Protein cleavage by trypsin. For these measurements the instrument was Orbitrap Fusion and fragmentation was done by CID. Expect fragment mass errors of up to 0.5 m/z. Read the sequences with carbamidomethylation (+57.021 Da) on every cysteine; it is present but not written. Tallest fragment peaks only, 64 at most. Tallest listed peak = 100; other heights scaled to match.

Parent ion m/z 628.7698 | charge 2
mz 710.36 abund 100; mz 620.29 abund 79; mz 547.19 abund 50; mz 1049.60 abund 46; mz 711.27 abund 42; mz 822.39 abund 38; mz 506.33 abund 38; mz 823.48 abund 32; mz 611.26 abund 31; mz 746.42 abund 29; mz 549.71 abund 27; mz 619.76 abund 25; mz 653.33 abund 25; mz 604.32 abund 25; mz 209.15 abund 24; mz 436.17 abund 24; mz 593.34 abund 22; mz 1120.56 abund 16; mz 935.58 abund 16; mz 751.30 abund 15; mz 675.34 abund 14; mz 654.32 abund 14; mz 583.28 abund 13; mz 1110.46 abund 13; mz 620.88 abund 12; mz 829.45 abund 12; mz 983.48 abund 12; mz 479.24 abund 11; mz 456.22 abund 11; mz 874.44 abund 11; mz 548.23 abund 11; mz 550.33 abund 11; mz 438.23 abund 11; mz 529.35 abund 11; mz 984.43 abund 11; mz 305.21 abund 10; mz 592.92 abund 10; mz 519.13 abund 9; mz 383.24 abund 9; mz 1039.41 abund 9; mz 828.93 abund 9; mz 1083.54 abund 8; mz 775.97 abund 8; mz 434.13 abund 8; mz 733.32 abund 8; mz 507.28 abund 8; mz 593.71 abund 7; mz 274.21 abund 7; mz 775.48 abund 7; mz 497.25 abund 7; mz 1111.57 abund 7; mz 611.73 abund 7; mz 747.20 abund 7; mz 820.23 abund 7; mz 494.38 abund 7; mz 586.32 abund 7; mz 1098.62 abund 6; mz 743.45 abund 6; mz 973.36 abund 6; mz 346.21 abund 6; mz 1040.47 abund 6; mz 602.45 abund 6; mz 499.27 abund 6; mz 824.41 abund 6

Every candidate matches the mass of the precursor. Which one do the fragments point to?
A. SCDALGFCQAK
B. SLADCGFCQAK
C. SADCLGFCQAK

C, SADCLGFCQAK.

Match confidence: 99%
Peak annotations:
- b3, 274.21
- y3, 346.21
- b4, 434.13
- y4, 506.33
- y4 iso1, 507.28
- b5, 547.19
- b5 iso1, 548.23
- y9(2+), 549.71
- b6-H2O, 586.32
- b6, 604.32
- p-H2O(2+), 619.76
- y5, 653.33
- y5 iso1, 654.32
- y6, 710.36
- y6 iso1, 711.27
- b7-H2O, 733.32
- b7, 751.30
- y7, 823.48
- y7 iso1, 824.41
- y8, 983.48
- b9, 1039.41
- b9 iso1, 1040.47
- y9, 1098.62
- b10, 1110.46
- b10 iso1, 1111.57